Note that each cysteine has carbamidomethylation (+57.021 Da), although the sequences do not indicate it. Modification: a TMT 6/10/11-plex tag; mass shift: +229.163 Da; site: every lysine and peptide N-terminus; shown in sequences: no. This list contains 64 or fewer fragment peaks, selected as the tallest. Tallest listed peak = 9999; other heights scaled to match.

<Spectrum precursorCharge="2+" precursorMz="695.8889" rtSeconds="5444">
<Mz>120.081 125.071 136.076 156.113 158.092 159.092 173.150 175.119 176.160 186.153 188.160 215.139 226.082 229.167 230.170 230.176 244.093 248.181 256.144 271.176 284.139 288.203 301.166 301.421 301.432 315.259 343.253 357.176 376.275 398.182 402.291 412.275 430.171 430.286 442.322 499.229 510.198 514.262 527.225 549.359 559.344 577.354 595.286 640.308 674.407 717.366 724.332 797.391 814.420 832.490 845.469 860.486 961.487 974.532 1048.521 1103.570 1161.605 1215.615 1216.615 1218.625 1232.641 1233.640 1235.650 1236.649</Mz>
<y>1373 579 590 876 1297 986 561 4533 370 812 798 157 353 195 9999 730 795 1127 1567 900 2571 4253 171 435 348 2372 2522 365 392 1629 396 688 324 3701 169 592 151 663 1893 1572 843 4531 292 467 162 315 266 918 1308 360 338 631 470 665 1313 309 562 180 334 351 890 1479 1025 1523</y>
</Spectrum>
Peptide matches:
#1 ISFPWNEIR	confident
Calculated mass: 1389.7608 Da
Precursor error: +1.8 ppm
Intensity explained: 78%
Bonds covered: 8 of 8
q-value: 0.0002
Peak identities:
- 120.081: imm(F)
- 158.092: y(1)-NH3
- 159.092: imm(W)
- 175.119: y(1)
- 226.082: NE-H2O internal
- 230.170: intact tag
- 244.093: NE internal
- 256.144: PW-CO internal
- 271.176: y(2)-NH3
- 284.139: PW internal
- 288.203: y(2)
- 315.259: a(1)
- 343.253: b(1)
- 357.176: NEI internal
- 398.182: PWN internal
- 402.291: a(2)
- 412.275: b(2)-H2O
- 430.171: WNE internal
- 430.286: b(2)
- 514.262: y(4)-NH3
- 527.225: PWNE internal
- 549.359: a(3)
- 559.344: b(3)-H2O
- 577.354: b(3)
- 640.308: PWNEI internal
- 674.407: b(4)
- 717.366: y(5)
- 797.391: y(6)-NH3
- 814.420: y(6)
- 832.490: a(5)
- 860.486: b(5)
- 961.487: y(7)
- 974.532: b(6)
- 1048.521: y(8)
- 1103.570: b(7)

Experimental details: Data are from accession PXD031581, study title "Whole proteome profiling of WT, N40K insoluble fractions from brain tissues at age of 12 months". Species: Mus musculus. The sample: run type: fraction series; material: hippocampus; time: 12 months of age; extract: RIPA-insoluble fraction (8 M urea, 2% SDS); tmt mix: wild type and N40K transgenic; fraction: 30. Enzymatic digestion was performed using trypsin. The spectra come from Q Exactive HF, and fragmentation was by HCD.